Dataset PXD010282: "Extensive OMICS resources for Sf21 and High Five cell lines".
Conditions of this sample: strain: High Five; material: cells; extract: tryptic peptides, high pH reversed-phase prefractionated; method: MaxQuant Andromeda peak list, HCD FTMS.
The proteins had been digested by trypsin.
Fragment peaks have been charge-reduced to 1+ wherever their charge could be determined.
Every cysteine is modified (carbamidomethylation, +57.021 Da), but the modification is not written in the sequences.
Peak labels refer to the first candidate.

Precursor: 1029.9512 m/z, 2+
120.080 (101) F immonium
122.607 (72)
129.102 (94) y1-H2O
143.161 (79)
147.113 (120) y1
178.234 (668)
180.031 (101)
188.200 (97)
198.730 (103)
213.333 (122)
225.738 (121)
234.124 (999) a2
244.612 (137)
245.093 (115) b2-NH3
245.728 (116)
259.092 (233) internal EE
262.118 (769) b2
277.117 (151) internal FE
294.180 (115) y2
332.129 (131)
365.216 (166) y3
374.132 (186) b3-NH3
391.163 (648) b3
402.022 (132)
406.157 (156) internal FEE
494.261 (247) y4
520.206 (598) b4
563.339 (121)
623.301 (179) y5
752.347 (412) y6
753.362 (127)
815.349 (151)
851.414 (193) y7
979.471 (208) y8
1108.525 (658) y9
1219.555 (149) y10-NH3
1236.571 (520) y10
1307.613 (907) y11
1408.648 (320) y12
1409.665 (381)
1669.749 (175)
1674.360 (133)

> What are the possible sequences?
{"NFEEMTAQEQVEEEAFK": "firm"}

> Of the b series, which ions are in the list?
b2, b3 and b4.